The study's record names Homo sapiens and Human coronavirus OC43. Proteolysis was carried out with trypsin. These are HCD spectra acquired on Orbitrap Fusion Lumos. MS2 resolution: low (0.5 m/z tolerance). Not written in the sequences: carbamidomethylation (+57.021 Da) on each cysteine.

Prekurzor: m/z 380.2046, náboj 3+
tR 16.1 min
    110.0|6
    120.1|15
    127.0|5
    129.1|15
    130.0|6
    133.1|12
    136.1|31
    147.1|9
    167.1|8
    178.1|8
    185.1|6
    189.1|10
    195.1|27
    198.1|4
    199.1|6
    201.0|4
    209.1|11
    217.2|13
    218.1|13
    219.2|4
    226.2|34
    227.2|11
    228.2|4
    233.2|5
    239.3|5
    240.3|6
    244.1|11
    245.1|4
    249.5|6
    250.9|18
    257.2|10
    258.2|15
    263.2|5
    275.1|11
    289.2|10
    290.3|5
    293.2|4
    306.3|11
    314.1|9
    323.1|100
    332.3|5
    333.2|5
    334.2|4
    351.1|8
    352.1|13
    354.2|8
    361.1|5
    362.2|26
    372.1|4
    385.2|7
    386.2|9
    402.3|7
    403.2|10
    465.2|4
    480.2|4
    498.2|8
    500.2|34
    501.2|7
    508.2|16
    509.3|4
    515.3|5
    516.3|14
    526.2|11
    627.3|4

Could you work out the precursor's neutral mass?
1137.592 Da = 3 × (m/z − 1.00728).

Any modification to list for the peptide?
The answer is no.

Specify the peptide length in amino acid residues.
Length: 10 residues.

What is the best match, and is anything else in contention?
GHPSFLPQQK (confidence 99%)

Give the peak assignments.
147.1 y1; 275.1 y2; 403.2 y3; 500.2 y4; 195.1 b2; 526.2 b5; 129.1 y1-H2O; 385.2 y3-H2O; 386.2 y3-NH3; 508.2 b5-H2O; 167.1 a2; 110.0 H immonium; 120.1 F immonium; 501.2 y4 M+1; 509.3 b5-H2O M+1

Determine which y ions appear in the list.
y1, y2, y3 and y4.

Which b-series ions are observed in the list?
b2 and b5.